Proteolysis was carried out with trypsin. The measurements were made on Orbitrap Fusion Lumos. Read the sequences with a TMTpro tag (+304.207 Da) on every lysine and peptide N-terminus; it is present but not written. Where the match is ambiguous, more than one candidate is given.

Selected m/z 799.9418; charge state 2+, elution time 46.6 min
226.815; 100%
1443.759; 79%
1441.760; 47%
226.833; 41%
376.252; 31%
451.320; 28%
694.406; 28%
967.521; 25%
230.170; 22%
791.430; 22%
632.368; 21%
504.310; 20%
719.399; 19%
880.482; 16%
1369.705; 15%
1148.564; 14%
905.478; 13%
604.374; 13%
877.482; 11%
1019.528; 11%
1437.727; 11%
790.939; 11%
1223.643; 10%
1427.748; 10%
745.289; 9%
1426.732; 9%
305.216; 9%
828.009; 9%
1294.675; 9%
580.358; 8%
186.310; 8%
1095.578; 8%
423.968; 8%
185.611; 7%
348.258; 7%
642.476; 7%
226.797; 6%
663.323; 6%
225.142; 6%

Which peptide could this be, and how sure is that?
AQQSWNEK
How sure: 0.99

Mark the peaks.
376.252: b1
451.320: y1
694.406: y3
967.521: y5
791.430: prec-NH3^2
632.368: b3
504.310: b2
719.399: b4
880.482: y4
1148.564: b7
905.478: b5
604.374: a3
877.482: a5
1019.528: b6
790.939: prec-H2O^2
1223.643: y7
305.216: whole tag
580.358: y2
1095.578: y6
348.258: a1

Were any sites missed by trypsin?
Missed sites: 0.

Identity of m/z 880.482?
The ion y4 gives the peak at m/z 880.482; it corresponds to the last 4 residues (WNEK), charge 1+.

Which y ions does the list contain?
y1, y2, y3, y4, y5, y6 and y7.

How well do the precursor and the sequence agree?
That is an error of -1.2 ppm, since the calculated m/z is 799.9428.